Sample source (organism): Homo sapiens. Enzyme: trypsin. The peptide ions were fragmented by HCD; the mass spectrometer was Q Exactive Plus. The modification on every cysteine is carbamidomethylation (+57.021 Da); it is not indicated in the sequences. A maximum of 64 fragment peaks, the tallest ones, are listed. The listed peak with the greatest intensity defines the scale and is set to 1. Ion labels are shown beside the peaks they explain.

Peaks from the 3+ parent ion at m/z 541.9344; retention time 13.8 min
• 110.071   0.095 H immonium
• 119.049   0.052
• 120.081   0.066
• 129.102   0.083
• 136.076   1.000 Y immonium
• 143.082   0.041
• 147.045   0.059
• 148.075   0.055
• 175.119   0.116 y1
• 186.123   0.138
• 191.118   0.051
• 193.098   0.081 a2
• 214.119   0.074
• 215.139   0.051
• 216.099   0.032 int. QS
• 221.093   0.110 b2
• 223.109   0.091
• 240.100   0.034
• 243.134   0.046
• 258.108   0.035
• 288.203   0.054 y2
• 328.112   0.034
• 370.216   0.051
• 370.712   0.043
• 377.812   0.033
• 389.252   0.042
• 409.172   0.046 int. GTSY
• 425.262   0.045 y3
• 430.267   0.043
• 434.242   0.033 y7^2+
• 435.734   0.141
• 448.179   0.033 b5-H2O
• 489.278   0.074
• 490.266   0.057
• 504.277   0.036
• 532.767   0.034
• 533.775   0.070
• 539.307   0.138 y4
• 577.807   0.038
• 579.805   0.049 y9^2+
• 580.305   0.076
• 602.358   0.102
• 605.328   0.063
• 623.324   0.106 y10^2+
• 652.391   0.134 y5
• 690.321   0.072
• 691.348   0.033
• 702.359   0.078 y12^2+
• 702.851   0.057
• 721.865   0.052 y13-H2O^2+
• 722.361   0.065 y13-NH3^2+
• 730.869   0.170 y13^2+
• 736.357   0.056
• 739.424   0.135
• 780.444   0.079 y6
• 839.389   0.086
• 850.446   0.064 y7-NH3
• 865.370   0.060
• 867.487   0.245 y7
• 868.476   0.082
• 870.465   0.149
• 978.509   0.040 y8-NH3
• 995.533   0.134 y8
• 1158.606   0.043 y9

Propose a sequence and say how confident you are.
YGGTSYQSQINHIR [99%]

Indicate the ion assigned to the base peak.
m/z 136.076 represents Y immonium, namely the immonium ion of tyrosine.

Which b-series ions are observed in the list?
b2.

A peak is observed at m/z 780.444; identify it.
At m/z 780.444 the ion is y6, which denotes the last 6 residues (QINHIR), charge 1+.